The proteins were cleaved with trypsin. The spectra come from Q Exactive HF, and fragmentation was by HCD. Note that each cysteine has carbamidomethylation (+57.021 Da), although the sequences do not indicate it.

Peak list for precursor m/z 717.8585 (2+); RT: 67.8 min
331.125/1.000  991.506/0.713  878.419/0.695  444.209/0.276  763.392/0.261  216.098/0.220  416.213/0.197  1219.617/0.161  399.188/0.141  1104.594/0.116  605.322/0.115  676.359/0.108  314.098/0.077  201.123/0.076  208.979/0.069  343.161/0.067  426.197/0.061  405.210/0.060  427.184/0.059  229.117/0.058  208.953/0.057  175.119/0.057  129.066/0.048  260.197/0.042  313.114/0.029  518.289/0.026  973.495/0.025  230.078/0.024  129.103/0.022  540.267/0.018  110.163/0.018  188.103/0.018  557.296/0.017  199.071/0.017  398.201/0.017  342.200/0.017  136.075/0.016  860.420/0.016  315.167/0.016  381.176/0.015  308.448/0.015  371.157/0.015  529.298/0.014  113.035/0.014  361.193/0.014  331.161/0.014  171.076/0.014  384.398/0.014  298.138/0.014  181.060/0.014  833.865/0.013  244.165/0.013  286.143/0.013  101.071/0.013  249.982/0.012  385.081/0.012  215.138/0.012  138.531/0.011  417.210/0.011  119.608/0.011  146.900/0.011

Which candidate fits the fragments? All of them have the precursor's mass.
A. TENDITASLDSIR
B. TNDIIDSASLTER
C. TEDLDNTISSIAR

Option B: TNDIIDSASLTER. Matched b and y ions stand at 1 for A, 14 for B and 1 for C.

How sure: 99%
Matched peaks: 175.119: y1, 405.210: y3, 518.289: y4, 605.322: y5, 676.359: y6, 763.392: y7, 878.419: y8, 991.506: y9, 1104.594: y10, 1219.617: y11, 216.098: b2, 331.125: b3, 444.209: b4, 557.296: b5, 860.420: y8-H2O, 973.495: y9-H2O, 199.071: b2-NH3, 313.114: b3-H2O, 314.098: b3-NH3, 426.197: b4-H2O, 427.184: b4-NH3, 540.267: b5-NH3, 188.103: a2, 416.213: a4, 529.298: a5, 201.123: int. SL, 215.138: int. LT, 229.117: int. DI, 230.078: int. ND, 342.200: int. DII, 343.161: int. NDI